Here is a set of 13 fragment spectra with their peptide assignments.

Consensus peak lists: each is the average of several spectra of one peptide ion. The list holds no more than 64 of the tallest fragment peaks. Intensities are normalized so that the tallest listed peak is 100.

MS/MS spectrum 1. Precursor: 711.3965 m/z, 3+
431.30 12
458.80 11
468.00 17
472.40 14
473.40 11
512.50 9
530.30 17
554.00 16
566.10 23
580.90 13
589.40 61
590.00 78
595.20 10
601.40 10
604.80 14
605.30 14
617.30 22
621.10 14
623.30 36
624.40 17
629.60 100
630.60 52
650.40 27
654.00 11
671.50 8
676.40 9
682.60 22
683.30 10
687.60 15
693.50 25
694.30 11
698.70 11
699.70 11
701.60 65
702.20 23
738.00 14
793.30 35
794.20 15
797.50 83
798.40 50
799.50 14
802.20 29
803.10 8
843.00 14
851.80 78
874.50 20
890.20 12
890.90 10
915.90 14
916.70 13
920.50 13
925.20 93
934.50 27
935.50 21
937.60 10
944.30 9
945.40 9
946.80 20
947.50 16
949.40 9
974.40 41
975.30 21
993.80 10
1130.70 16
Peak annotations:
431.30: b(4)
530.30: b(5)
566.10: y(10)++
629.60: y(6) or y(11)++
687.60: y(12)++
738.00: y(13)++
802.20: y(14)++
851.80: y(15)++
874.50: b(8)
920.50: y(8)
925.20: y(16)++
944.30: b(17)++
974.40: y(17)++
993.80: b(18)++
1130.70: y(10)
Rank 1: SPVFVQTDKPIYKPGQTVK
Reliability: almost certain, 99%
Calculated monoisotopic mass: 2131.1677 Da

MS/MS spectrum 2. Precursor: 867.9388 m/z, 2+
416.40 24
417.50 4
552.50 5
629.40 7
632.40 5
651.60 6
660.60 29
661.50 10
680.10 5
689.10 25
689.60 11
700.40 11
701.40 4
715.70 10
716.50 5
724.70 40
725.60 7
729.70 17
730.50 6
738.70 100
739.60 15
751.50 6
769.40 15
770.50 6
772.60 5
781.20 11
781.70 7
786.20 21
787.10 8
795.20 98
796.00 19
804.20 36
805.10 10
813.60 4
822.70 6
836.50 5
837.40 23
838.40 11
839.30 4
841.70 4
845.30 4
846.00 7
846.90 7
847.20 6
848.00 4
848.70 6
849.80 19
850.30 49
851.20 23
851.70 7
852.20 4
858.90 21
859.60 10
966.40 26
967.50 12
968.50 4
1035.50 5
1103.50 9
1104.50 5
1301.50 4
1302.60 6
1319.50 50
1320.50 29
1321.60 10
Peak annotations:
416.40: y(4)
417.50: y(4) M+1
629.40: b(5)
632.40: y(6)
700.40: b(6)
701.40: b(6) M+1
738.70: b(13)++
751.50: y(7)-H2O
769.40: y(7)
770.50: y(7) M+1
795.20: b(14)++
837.40: b(7)
838.40: b(7) M+1
858.90: parent-H2O++
966.40: b(8)
967.50: b(8) M+1
1035.50: y(9)
1103.50: b(9)
1104.50: b(9) M+1
1301.50: b(11)-H2O
1302.60: b(11)-NH3
1319.50: b(11)
1320.50: b(11) M+1
Rank 1: RAC[+57.0215]QIAHEHTDGVIK
Reliability: almost certain, 99%
Calculated monoisotopic mass: 1733.8631 Da

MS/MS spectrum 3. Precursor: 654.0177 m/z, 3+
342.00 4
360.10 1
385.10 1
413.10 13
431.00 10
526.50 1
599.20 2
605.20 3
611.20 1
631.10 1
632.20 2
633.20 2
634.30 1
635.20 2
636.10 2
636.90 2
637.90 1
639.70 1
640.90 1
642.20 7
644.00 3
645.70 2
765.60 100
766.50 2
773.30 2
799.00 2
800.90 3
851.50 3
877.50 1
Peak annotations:
342.00: b(3)-H2O
413.10: b(4)-H2O
431.00: b(4) or y(13)+++
599.20: b(6)
642.20: a(7)
645.70: y(13)++
765.60: y(16)++
800.90: y(17)++
Rank 1: [+42.0106]-SETAPAAPAAPAPAEKTPIK
Reliability: highly likely, 90%
Calculated monoisotopic mass: 1959.0313 Da

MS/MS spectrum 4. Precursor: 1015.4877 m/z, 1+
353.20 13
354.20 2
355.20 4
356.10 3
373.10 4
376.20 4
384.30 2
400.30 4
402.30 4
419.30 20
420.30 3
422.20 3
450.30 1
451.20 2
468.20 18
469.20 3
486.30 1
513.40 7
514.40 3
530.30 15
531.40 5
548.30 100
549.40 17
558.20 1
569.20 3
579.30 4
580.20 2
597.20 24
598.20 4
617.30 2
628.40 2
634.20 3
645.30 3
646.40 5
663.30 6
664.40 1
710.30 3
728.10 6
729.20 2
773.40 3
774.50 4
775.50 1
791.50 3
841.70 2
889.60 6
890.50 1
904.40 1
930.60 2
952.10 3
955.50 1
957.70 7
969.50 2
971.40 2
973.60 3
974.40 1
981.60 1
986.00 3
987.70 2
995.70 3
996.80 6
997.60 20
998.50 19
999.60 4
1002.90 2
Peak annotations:
353.20: b(3)
354.20: b(3) M+1
419.30: y(3)
420.30: y(3) M+1
468.20: b(4)
469.20: b(4) M+1
530.30: y(4)-H2O
531.40: y(4)-H2O M+1
548.30: y(4)
549.40: y(4) M+1
597.20: b(5)
598.20: b(5) M+1
710.30: b(6)-H2O
997.60: parent-H2O
Rank 1: Q[-17.0265]LQDEMLR
Reliability: almost certain, 99%
Calculated monoisotopic mass: 1014.4804 Da

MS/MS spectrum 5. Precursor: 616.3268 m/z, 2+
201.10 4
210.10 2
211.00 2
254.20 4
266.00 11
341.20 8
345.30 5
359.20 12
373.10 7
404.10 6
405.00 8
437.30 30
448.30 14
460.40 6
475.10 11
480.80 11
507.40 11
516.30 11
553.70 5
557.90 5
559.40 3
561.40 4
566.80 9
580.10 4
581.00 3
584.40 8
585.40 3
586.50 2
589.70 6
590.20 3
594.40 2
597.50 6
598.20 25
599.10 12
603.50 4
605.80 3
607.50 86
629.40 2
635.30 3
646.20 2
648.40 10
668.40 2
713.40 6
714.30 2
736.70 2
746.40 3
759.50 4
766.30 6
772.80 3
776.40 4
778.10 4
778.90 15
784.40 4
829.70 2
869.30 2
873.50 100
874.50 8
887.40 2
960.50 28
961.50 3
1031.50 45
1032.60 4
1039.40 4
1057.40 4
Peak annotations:
201.10: b(2)
254.20: b(3)-H2O
341.20: b(4)-H2O
345.30: y(3)
359.20: b(4)
437.30: y(8)++
448.30: y(4)
480.80: y(9)++
507.40: y(10)-H2O++
516.30: y(10)++
561.40: y(5)
566.80: y(11)++
584.40: b(6)
585.40: b(6) M+1
607.50: parent-H2O++
648.40: y(6)
759.50: y(7)-NH3
776.40: y(7)
784.40: b(8)
873.50: y(8)
874.50: y(8) M+1
887.40: b(9)
960.50: y(9)
961.50: y(9) M+1
1031.50: y(10)
1032.60: y(10) M+1
Rank 1: VTASPQSLCGLR
Reliability: almost certain, 99%
Calculated monoisotopic mass: 1230.6391 Da

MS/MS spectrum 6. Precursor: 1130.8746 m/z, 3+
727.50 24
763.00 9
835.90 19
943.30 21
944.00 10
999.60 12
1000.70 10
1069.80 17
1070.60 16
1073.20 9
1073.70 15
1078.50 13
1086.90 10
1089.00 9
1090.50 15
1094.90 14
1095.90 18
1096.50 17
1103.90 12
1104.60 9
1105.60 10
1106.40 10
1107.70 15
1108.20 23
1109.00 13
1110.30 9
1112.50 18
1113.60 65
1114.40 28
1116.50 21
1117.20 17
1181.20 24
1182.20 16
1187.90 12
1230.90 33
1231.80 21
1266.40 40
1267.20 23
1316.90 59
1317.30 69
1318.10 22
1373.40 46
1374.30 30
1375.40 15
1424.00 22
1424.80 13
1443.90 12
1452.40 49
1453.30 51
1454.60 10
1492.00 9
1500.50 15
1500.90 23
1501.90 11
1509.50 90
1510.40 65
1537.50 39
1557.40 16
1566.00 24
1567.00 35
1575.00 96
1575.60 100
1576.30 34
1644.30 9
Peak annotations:
835.90: y(15)++
943.30: y(17)++
999.60: y(18)++
1073.20: y(19)++
1112.50: y(9)-NH3
1116.50: y(20)++
1181.20: y(21)++
1230.90: y(22)++
1266.40: y(23)++
1316.90: y(24)++
1373.40: y(25)++
1424.00: y(26)++
1452.40: y(27)++
1509.50: y(28)++
1575.00: y(29)++
Rank 1: NQMNGTLTAVESFLTINSGPEGLC[+57.0215]IHDGTWK
Reliability: highly likely, 90%
Calculated monoisotopic mass: 3389.6020 Da

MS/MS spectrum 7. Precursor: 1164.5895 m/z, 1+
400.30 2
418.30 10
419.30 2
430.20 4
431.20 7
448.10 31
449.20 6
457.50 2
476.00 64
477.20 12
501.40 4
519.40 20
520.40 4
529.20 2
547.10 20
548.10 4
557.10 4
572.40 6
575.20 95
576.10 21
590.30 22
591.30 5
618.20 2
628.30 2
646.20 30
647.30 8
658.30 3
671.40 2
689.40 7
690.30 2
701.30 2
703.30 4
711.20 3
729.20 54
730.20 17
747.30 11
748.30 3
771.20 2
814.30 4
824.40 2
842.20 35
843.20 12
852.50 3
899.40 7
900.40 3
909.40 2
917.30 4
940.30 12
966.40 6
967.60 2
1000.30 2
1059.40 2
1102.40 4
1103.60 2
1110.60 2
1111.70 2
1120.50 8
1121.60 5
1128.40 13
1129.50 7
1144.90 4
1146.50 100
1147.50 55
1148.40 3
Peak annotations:
418.30: y(4)
419.30: y(4) M+1
448.10: a(5)
476.00: b(5)
519.40: y(5)
520.40: y(5) M+1
575.20: b(6)
576.10: b(6) M+1
590.30: y(6)
591.30: y(6) M+1
646.20: b(7)
647.30: b(7) M+1
729.20: b(8)-H2O
730.20: b(8)-H2O M+1
747.30: b(8)
748.30: b(8) M+1
899.40: b(10)-H2O
900.40: b(10)-H2O M+1
1146.50: parent-H2O
Rank 1: Q[-17.0265]SGGYVATIGTK
Reliability: almost certain, 99%
Calculated monoisotopic mass: 1163.5823 Da

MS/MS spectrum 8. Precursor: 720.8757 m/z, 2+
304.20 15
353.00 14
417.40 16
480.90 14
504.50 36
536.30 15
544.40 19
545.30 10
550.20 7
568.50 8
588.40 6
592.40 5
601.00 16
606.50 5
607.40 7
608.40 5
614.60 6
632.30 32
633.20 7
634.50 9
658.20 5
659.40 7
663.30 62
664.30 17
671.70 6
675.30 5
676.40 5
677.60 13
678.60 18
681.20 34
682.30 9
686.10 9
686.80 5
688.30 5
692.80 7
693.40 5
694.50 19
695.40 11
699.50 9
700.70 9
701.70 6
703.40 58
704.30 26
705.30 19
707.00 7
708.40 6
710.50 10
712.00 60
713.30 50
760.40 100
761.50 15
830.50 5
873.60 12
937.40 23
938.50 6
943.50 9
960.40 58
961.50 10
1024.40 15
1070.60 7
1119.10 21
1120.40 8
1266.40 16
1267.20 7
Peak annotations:
304.20: y(2)
353.00: b(3)
417.40: y(3)
480.90: y(8)++ or b(4)
504.50: y(4)
550.20: b(5)-H2O
632.30: y(5)
633.20: y(5) M+1
663.30: b(6)-H2O
681.20: b(6)
682.30: b(6) M+1
712.00: parent-H2O++
760.40: y(6)
761.50: y(6) M+1
873.60: y(7)
937.40: b(8)
938.50: b(8) M+1
943.50: y(8)-NH3
960.40: y(8)
961.50: y(8) M+1
1024.40: b(9)
1070.60: y(9)-H2O
1120.40: b(10)-NH3
1266.40: b(11)
Rank 1: Q[-17.0265]QIQSIQQSIER
Reliability: almost certain, 99%
Calculated monoisotopic mass: 1439.7369 Da

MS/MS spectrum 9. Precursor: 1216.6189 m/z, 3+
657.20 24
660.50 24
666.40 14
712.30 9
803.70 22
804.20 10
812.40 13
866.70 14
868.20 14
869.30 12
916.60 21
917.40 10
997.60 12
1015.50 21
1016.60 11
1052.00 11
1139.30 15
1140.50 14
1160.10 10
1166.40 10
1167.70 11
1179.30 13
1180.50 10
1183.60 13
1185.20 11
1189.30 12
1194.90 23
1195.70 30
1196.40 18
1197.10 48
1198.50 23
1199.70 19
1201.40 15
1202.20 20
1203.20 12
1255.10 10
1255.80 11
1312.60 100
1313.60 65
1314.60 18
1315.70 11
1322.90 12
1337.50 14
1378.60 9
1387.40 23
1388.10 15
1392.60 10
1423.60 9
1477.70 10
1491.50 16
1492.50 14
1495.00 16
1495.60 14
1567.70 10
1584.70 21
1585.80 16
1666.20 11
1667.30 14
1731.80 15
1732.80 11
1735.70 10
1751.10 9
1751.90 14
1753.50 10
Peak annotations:
666.40: y(6)
866.70: y(16)++
1015.50: y(9)
1016.60: y(9) M+1
1139.30: b(10)
1196.40: b(11)
1255.10: y(23)++
1312.60: y(12)
1313.60: y(12) M+1
1387.40: y(25)++
1392.60: b(13)
1423.60: b(26)++ or y(13)-NH3
1495.00: y(27)++
1584.70: y(15)
1585.80: y(15) M+1
1666.20: b(30)++
1731.80: y(16)
1732.80: y(16) M+1
Rank 1: Q[-17.0265]SISNFSKTYGPVFTLYFGSQPTVVLHGYEAVK
Reliability: highly likely, 90%
Calculated monoisotopic mass: 3646.8348 Da

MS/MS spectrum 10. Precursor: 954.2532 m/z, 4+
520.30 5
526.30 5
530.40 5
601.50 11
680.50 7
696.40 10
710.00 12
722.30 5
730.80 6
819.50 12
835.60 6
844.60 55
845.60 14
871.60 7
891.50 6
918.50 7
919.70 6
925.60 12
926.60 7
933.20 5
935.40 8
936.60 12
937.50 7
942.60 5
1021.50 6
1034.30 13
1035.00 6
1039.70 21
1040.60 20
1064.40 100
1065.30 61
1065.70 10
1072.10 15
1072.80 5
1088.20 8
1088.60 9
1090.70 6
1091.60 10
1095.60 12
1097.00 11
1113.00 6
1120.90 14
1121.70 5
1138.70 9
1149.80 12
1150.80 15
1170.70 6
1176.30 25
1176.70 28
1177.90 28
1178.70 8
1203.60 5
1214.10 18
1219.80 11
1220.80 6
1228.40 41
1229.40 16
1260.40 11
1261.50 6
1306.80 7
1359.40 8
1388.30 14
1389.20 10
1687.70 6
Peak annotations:
526.30: b(7)
530.40: y(4)
601.50: y(5)
696.40: b(9)
819.50: y(22)+++
835.60: b(19)-H2O++
844.60: b(19)++
925.60: b(12)
926.60: b(12) M+1
1039.70: y(9)
1064.40: y(19)++
1088.60: b(13)
1097.00: y(31)+++
1120.90: y(20)++
1149.80: b(25)++
1203.60: b(14)
1228.40: y(22)++
1388.30: b(29)++
Rank 1: VAGAGAVGLGGDYDGVTNLPVGLEDVSKYPDLIAELLR
Reliability: highly likely, 90%
Calculated monoisotopic mass: 3812.9836 Da

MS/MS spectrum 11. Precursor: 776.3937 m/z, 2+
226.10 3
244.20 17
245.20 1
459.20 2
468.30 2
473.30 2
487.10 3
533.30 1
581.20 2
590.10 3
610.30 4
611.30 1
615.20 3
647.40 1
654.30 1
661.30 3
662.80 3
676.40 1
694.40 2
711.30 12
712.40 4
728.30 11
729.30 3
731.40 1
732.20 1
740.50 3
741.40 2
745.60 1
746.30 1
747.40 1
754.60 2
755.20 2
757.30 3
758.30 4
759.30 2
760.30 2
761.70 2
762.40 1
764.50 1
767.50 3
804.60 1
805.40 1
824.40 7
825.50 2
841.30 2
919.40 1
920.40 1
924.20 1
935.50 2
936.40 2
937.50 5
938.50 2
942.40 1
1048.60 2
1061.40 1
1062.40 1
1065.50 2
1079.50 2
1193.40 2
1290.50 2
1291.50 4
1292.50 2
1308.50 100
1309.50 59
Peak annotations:
226.10: y(2)-H2O
244.20: y(2)
459.20: a(4)
487.10: b(4)
610.30: y(5)
611.30: y(5) M+1
615.20: b(5)
711.30: y(6)
712.40: y(6) M+1
728.30: b(6)
729.30: b(6) M+1
767.50: parent-H2O++
841.30: b(7)
937.50: y(8)
938.50: y(8) M+1
1065.50: y(9)
1290.50: b(11)-H2O
1291.50: b(11)-NH3
1292.50: b(11)-NH3 M+1
1308.50: b(11)
1309.50: b(11) M+1
Rank 1: Q[-17.0265]FDIQLLTHNDPK
Reliability: almost certain, 99%
Calculated monoisotopic mass: 1550.7729 Da

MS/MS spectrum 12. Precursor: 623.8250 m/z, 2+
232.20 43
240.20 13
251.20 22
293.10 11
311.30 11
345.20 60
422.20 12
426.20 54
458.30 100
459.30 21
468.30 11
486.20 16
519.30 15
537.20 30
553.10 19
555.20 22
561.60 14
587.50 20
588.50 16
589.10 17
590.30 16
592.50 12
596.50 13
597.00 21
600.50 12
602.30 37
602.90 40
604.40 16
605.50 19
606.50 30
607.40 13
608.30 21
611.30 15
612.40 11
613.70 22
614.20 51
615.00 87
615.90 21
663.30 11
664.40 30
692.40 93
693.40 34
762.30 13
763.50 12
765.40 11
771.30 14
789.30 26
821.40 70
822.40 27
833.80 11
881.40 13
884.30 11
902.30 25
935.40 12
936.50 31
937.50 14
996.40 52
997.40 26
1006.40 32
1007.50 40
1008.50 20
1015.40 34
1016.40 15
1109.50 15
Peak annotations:
232.20: y(2)
240.20: b(2)
293.10: b(3)-H2O
311.30: b(3) or y(5)++
345.20: y(3)
426.20: b(4)
458.30: y(4)
459.30: y(4) M+1
537.20: b(5)-H2O
555.20: b(5)
608.30: b(6)-H2O
615.00: parent-H2O++
692.40: y(6)
693.40: y(6) M+1
771.30: b(7)-H2O
789.30: b(7)
821.40: y(7)
822.40: y(7) M+1
884.30: b(8)-H2O
902.30: b(8)
936.50: y(8)
937.50: y(8) M+1
1007.50: y(9)
1008.50: y(9) M+1
1015.40: b(9)
1016.40: b(9) M+1
Rank 1: Q[-17.0265]KADEAYLIGR
Reliability: almost certain, 99%
Calculated monoisotopic mass: 1245.6354 Da

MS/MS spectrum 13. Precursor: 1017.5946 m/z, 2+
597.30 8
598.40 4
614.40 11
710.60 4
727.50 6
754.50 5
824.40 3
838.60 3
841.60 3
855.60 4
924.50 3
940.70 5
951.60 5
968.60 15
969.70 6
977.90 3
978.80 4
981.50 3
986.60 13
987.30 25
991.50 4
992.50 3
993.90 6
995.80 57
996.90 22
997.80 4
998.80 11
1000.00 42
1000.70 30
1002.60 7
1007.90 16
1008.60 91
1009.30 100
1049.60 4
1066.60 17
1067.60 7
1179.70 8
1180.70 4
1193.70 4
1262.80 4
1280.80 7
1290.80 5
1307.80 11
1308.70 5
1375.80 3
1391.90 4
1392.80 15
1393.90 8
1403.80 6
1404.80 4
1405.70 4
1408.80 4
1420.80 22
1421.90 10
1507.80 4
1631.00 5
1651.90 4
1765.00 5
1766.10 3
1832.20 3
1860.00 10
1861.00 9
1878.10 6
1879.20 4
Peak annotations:
597.30: y(5)-NH3
614.40: y(5)
727.50: y(6)
754.50: b(7)
824.40: y(7)-NH3
838.60: b(8)-NH3
841.60: y(7)
855.60: b(8)
940.70: a(9)
951.60: b(9)-NH3
968.60: b(9)
969.70: b(9) M+1
991.50: y(9)-H2O
1008.60: parent-H2O++
1049.60: y(10)-NH3
1066.60: y(10)
1067.60: y(10) M+1
1179.70: y(11)
1180.70: y(11) M+1
1193.70: b(12)
1262.80: y(12)-H2O
1280.80: y(12)
1290.80: b(13)-NH3
1307.80: b(13)
1308.70: b(13) M+1
1392.80: a(14)
1403.80: b(14)-NH3
1404.80: b(14)-NH3 M+1
1408.80: y(13)
1420.80: b(14)
1421.90: b(14) M+1
1507.80: y(14)
1631.00: b(16)
1651.90: y(16)
1765.00: y(17)
1766.10: y(17) M+1
1860.00: b(18)
1861.00: b(18) M+1
1878.10: y(18)
1879.20: y(18) M+1
Rank 1: RIIGSVQTLGPANLPLTQR
Reliability: almost certain, 99%
Calculated monoisotopic mass: 2033.1746 Da

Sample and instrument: The biological material was derived from Rattus norvegicus. Precursors were fragmented using CID. Expect fragment mass errors of up to 0.5 m/z.